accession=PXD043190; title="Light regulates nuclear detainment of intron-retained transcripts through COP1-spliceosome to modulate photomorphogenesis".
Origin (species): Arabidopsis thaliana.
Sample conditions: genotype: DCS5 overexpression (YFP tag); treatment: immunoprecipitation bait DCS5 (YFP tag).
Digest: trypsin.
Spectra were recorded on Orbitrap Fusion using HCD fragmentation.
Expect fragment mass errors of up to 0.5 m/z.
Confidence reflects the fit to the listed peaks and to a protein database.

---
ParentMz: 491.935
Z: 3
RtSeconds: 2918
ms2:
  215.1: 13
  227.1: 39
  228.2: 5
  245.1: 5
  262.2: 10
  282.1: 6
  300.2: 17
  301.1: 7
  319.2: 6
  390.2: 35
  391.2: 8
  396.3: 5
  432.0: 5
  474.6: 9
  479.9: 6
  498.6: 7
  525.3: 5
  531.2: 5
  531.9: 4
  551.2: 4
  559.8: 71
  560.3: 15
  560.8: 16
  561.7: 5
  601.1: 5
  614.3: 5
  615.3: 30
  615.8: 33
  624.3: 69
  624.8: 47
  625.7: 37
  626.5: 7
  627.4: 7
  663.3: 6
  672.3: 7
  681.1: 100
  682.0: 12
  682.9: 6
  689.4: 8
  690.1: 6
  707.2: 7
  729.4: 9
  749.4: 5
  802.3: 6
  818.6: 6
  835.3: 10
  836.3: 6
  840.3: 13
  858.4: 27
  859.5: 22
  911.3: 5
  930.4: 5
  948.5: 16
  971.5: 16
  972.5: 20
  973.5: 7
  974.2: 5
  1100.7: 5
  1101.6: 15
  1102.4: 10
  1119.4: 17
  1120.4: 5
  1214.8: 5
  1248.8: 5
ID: ILEGLLSRSDAGDK
Confidence in the match: firm, 99%
Formula: C62H108N18O23 | Bond coverage: 9 of 13 | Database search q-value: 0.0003 | Precursor neutral mass: 1472.783 Da
Peak assignments: 262.2 y2; 319.2 y3; 390.2 y4; 835.3 y8; 948.5 y9; 474.6 y9^2+; 531.2 y10^2+; 559.8 y11^2+; 624.3 y12^2+; 681.1 y13^2+; 227.1 b2; 245.1 y2-NH3; 930.4 y9-H2O; 1101.6 y11-NH3; 615.3 y12-H2O^2+; 391.2 y4 M+1; 836.3 y8 M+1; 1102.4 y11-NH3 M+1